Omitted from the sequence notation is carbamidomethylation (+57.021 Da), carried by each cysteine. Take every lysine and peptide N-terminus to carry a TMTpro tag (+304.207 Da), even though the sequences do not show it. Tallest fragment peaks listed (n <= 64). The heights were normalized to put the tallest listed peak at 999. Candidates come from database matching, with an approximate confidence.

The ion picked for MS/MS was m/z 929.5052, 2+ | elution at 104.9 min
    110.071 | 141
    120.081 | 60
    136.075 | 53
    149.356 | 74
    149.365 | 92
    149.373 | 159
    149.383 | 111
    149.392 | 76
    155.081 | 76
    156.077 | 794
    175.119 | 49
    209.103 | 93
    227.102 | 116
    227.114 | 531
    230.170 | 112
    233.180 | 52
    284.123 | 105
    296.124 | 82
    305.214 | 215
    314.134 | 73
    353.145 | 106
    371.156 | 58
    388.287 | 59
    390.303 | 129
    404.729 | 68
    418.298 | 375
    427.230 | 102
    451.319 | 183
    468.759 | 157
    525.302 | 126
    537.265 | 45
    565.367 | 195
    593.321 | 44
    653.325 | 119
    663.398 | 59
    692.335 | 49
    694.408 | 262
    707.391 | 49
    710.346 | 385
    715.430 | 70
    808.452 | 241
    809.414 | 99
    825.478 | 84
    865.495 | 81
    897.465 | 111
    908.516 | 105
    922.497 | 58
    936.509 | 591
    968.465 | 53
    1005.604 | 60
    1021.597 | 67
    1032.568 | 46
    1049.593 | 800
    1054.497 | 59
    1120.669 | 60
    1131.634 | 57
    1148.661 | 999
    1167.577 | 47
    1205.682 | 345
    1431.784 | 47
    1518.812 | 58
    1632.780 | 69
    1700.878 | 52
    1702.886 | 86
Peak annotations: imm. H = 110.071, imm. F = 120.081, GP internal = 155.081, y1 = 156.077, y2-H2O = 209.103, PE internal = 227.102, y2 = 227.114, GPE internal = 284.123, PES-H2O internal = 296.124, intact tag = 305.214, PES internal = 314.134, GPES internal = 371.156, a1 = 390.303, b1 = 418.298, y4 = 427.230, b2 = 565.367, y6 = 653.325, y7-H2O = 692.335, b3 = 694.408, y7 = 710.346, b4 = 808.452, y8 = 809.414, a5 = 908.516, y9 = 922.497, b5 = 936.509, a6 = 1021.597, b6-NH3 = 1032.568, b6 = 1049.593, a7 = 1120.669, b7-NH3 = 1131.634, b7 = 1148.661, b8 = 1205.682, b10 = 1431.784, b11 = 1518.812
Rank 1: LFENQLVGPESIAH (0.99)
Molecular formula: C78[13C]7H133N19[15N]2O25; Monoisotopic mass: 1856.9957 Da; Mass error: +0.1 ppm; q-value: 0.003; Protein: Adipocyte plasma membrane-associated protein (APMAP, Q9HDC9); Location: 94-107; Organism: Homo sapiens; Neutral mass: 1856.996 Da; Residues whose order the peaks leave open: P9-E10

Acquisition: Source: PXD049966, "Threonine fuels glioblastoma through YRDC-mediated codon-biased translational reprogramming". The sample derives from Homo sapiens. The sample: strain: GSC456; material: glioblastoma stem cells; health: glioblastoma; fraction: 04. The proteins had been digested by trypsin. Acquisition details: instrument Orbitrap Fusion Lumos, fragmentation HCD.